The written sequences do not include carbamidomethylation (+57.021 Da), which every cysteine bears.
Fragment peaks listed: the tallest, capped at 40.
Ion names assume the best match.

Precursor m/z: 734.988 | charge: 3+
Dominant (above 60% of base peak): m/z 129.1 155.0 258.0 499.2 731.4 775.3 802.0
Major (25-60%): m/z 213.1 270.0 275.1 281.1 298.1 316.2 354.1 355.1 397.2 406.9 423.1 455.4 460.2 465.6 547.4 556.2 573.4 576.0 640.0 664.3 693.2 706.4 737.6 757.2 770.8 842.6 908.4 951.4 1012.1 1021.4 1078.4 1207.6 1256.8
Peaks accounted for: 275.1 is y2 +QK | 460.2 is y4 +AN | 573.4 is y5 +L | 731.4 is y7 +SA | 499.2 is y9^2 +HQ | 1256.8 is y11 +EM | 298.1 is b2 +HC | 775.3 is b6 | 1207.6 is b10 | 129.1 is y1-H2O | 270.0 is a2
Candidates:
- HCMM[Oxidation]QATAEMHQSALANQK	tentative, 60%
- HCM[Oxidation]MQATAEMHQSALANQK	tentative, 40%
The peaks do not settle the modification site.
Protein: Programmed cell death 6-interacting protein (pdcd6ip, A0A8M2B6D5); Location: 251-269; Measured neutral mass: 2201.942 Da

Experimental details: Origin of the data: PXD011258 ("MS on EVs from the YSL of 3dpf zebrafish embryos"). Organism of origin: Danio rerio. The peptides come from proteins digested with trypsin. Precursors were fragmented using HCD; instrument: LTQ Orbitrap. Low-resolution MS/MS; allow 0.5 m/z on fragment masses.